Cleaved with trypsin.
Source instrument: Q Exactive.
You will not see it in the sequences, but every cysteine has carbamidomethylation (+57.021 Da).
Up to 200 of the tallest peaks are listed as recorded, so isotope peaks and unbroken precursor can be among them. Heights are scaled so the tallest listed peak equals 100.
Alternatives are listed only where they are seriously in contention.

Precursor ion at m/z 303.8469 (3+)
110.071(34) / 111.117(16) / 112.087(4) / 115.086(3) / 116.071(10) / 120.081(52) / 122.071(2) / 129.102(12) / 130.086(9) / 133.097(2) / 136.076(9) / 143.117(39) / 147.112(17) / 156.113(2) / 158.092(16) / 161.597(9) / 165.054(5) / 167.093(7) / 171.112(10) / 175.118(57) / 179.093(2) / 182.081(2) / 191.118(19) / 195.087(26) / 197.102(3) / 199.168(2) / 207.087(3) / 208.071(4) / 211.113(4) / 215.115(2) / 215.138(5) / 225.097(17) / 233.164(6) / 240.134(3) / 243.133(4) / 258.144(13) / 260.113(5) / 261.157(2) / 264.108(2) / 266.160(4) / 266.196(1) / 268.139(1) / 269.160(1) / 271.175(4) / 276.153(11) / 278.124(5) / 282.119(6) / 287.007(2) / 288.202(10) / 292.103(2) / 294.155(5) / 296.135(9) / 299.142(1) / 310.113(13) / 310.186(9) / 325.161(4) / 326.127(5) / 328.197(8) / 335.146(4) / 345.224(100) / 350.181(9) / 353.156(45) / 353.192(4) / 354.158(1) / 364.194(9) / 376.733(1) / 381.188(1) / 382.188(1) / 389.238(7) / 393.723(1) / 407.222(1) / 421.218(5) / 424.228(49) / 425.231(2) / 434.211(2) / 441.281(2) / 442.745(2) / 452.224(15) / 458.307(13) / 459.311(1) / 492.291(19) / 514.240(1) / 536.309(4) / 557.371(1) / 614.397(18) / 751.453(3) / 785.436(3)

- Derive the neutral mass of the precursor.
  Computed: 908.519 Da. Method: (m/z − 1.00728) × 3.

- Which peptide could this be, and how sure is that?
  ASHGVIGIR
Estimated confidence: high

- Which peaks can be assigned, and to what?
  110.071 = imm H, 112.087 = imm R-NH3, 143.117 = int IG-CO, 158.092 = y1-NH3, 167.093 = int HG-CO, 171.112 = int IG, 175.118 = y1, 195.087 = int HG, 197.102 = int SH-CO, 207.087 = int SH-H2O, 225.097 = int SH, 264.108 = int SHG-H2O, 268.139 = a3, 271.175 = y2-NH3, 278.124 = b3-H2O, 282.119 = int SHG, 288.202 = y2, 294.155 = int HGV, 296.135 = b3, 325.161 = a4, 328.197 = y3-NH3, 335.146 = b4-H2O, 345.224 = y3, 353.156 = b4, 354.158 = b4+i, 381.188 = int SHGV, 424.228 = a5, 425.231 = a5+i, 434.211 = b5-H2O, 441.281 = y4-NH3, 452.224 = b5, 458.307 = y4, 459.311 = y4+i, 557.371 = y5, 614.397 = y6, 751.453 = y7

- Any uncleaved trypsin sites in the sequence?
  Zero missed sites.

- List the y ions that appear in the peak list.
  y1, y2, y3, y4, y5, y6 and y7.

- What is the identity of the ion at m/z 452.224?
  The peak at m/z 452.224 is assigned to b5, which represents the first 5 residues (ASHGV), charge 1+.

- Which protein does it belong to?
  DNA gyrase subunit A (gyrA, A0AA87NPH2, Treponema medium), residues 688 to 696.